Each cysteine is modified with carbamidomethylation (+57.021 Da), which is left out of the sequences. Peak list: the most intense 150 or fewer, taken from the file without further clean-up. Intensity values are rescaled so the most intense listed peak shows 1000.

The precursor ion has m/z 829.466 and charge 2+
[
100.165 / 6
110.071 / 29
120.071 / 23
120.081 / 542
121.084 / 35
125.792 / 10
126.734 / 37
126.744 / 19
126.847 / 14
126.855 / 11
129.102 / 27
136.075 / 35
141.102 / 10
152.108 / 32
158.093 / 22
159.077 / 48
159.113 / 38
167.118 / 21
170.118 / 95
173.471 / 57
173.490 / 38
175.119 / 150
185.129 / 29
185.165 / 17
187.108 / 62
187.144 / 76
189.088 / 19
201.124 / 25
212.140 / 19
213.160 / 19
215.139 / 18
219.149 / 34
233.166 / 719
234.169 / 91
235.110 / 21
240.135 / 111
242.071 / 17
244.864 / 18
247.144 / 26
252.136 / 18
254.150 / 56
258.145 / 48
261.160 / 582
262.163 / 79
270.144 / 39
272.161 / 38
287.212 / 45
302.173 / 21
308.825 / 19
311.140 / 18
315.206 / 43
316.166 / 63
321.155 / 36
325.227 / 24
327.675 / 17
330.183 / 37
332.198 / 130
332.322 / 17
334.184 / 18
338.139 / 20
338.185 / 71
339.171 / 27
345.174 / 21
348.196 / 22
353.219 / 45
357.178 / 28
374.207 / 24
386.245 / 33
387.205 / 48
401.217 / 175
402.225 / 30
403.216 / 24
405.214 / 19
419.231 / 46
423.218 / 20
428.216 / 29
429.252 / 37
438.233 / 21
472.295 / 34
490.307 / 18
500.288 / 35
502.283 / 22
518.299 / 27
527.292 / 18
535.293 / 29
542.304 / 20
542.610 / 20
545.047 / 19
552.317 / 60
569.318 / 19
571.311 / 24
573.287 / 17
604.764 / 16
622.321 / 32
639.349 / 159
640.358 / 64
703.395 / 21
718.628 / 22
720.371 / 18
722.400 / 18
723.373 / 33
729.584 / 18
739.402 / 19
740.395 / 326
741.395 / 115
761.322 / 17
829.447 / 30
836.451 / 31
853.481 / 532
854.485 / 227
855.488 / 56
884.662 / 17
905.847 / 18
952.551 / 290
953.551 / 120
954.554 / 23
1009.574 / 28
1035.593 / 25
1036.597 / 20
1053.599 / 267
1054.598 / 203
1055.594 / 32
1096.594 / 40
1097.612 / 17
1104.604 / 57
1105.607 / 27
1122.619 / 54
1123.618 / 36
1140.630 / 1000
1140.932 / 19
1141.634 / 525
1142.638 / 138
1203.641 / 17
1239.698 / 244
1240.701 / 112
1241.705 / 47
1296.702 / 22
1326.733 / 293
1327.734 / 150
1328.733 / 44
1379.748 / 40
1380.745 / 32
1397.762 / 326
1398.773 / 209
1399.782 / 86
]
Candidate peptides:
1) FLASVSTVLTSK[hydroxyisobutyryl]YR 45%
2) FIASVSTVLTSK[hydroxyisobutyryl]YR 45%
Precursor neutral mass: 1656.917 Da
Identified fragments, assuming the first:
mz,ion
120.08,F immonium
121.08,F immonium 13C
136.08,Y immonium
158.09,y1-NH3
159.08,int(AS)
159.11,int(SV-CO)
175.12,y1
185.13,int(LA)
185.17,int(VL-CO)
187.11,int(SV)
187.14,int(LT-CO)
189.09,int(ST)
201.12,int(TV)
213.16,int(VL)
215.14,int(LT)
233.17,a2
234.17,a2 13C
240.14,int(ASV-H2O)
254.15,int(LAS-H2O)
258.15,int(ASV)
261.16,b2
262.16,b2 13C
272.16,int(LAS)
302.17,int(SK[hydroxyisobutyryl])
321.16,y2-NH3
332.20,b3
338.19,y2
401.22,b4-H2O
419.23,b4
490.31,a5
500.29,b5-H2O
518.30,b5
535.29,y3-NH3
552.32,y3
622.32,y4-NH3
639.35,y4
723.37,y5-NH3
740.40,y5
741.40,y5 13C
836.45,y6-NH3
853.48,y6
854.49,y6 13C
855.49,y6 13C2
952.55,y7
953.55,y7 13C
954.55,y7 13C2
1035.59,y8-H2O
1036.60,y8-H2O 13C
1053.60,y8
1054.60,y8 13C
1055.59,y8 13C2
1122.62,y9-H2O
1123.62,y9-H2O 13C
1140.63,y9
1141.63,y9 13C
1142.64,y9 13C2
1239.70,y10
1240.70,y10 13C
1241.71,y10 13C2
1326.73,y11
1327.73,y11 13C
1328.73,y11 13C2
1379.75,y12-H2O
1380.75,y12-H2O 13C
1397.76,y12
1398.77,y12 13C
1399.78,y12 13C2

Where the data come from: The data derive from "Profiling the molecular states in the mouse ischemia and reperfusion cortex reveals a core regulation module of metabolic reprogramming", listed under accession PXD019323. The biological source of the sample is Mus musculus. The sample was digested using trypsin. Instrument: Q Exactive Plus, HCD.